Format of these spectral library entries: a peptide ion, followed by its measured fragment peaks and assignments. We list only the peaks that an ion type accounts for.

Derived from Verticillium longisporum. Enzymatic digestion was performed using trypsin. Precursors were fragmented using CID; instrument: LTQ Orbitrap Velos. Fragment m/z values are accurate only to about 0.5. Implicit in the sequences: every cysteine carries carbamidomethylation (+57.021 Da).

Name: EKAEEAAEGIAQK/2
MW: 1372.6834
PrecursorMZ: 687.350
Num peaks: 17
240.12 28 b2-H2O
346.20 82 y3
516.35 79 y5
622.68 85 y12++
645.48 48 y6
678.39 999 prec-H2O++
716.37 86 y7
717.41 14 y7 iso1
787.47 110 y8
788.47 20 y8 iso1
840.29 45 b8-H2O
916.49 62 y9
917.53 11 y9 iso1
1010.35 38 b10-H2O
1045.53 47 y10
1116.70 135 y11
1117.68 28 y11 iso1
Confidence: 0.99

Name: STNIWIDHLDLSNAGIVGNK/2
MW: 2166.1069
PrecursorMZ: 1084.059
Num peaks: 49
318.28 83 y3
417.39 290 y4
587.54 175 y6
602.39 186 b5
658.39 121 y7
697.34 58 b6-H2O
715.39 146 b6
772.41 182 y8
773.56 96 y8 iso1
830.31 74 b7
841.36 59 y9-H2O
842.36 96 y9-NH3
859.55 407 y9
860.68 197 y9 iso1
876.49 203 y16++
939.42 114 a8
967.42 331 b8
968.42 167 b8 iso1
972.59 660 y10
973.68 119 y10 iso1
990.26 234 y18++
1011.05 58 b19++
1062.41 204 b9-H2O
1075.38 107 prec-H2O++
1195.69 458 b10
1196.62 251 b10 iso1
1200.59 343 y12
1201.61 196 y12 iso1
1308.51 464 b11
1309.54 295 b11 iso1
1337.66 648 y13
1338.80 234 y13 iso1
1377.83 62 b12-H2O
1378.51 71 b12-NH3
1395.55 125 b12
1434.76 115 y14-H2O
1452.78 999 y14
1453.86 384 y14 iso1
1509.70 75 b13
1565.83 407 y15
1566.72 215 y15 iso1
1580.67 322 b14
1581.61 220 b14 iso1
1750.90 547 b16
1751.91 522 y16
1752.91 154 y16 iso1
1831.86 64 b17-H2O
1849.91 442 b17
1851.03 402 b17 iso1
Confidence: 0.99

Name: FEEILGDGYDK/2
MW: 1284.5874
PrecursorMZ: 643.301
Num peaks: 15
277.17 220 b2
482.18 225 y4
491.29 50 a4
505.41 123 y9++
519.19 289 b4
597.22 272 y5
632.19 863 b5
633.16 137 b5 iso1
634.38 750 prec-H2O++
654.25 975 y6
655.21 111 y6 iso1
689.46 69 b6
767.38 999 y7
804.21 305 b7
1009.44 604 y9
Confidence: 0.99